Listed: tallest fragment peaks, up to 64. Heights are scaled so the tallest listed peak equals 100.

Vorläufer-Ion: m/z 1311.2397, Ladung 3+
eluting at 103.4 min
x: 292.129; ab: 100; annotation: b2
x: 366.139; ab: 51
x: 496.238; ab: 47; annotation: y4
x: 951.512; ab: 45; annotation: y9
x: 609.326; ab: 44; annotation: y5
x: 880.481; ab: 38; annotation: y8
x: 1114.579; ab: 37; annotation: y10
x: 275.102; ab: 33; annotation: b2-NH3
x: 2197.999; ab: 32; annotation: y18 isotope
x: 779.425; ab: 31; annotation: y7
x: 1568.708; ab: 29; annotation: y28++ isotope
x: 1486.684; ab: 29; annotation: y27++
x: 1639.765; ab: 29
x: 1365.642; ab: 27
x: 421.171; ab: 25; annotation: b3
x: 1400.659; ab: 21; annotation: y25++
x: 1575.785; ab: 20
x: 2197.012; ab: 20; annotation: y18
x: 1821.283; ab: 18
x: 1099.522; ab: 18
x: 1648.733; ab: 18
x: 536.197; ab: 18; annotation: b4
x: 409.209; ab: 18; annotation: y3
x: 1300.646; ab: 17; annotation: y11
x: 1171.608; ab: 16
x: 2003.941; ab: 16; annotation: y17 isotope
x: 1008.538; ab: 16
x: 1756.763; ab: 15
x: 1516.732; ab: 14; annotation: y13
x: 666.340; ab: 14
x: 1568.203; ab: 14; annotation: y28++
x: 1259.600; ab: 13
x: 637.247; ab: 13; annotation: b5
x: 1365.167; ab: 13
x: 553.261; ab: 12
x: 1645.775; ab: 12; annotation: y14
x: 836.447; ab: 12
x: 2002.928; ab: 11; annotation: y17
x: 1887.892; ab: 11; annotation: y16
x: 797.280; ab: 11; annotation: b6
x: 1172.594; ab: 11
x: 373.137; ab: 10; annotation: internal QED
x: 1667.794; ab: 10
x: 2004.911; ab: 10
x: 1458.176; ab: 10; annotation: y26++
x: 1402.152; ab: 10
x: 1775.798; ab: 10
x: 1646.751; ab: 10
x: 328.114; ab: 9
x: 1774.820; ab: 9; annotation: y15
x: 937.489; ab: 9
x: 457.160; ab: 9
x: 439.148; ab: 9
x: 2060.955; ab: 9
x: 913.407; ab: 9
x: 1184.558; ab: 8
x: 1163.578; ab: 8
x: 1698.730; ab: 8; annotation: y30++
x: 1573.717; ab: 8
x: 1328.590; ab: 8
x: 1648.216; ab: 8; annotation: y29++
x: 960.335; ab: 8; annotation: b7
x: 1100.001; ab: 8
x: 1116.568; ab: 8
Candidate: YQEDTC[Carbamidomethyl]YGDAGSAFAVH[Carbamidomethyl]DLEEDTWYATGILSFDK
Reliability: 0.85
Also possible: other (prob. 0.15)
PTMs: carbamidomethylation on C6 and carbamidomethylation on H17; Formula: C174H243N41O62S; Theoretical neutral mass: 3930.6843 Da; Mass error: +3.3 ppm; Intensity explained: 62%; Cleavages seen: 22 of 33; Protein: Haptoglobin (HP, P00738); Position in protein: 346-379; Measured neutral mass: 3930.697 Da; Stretches of unproven order: Y1-Q2, A10-V16, D22-T23, G28-I29, F32-K34

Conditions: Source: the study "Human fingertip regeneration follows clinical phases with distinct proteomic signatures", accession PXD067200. Origin (species): Homo sapiens. Recorded for this sample: material: wound fluid; clinical group: fingertip amputation wound; treatment: silicone finger cap. The proteins had been digested by trypsin. The instrument used was Q Exactive HF.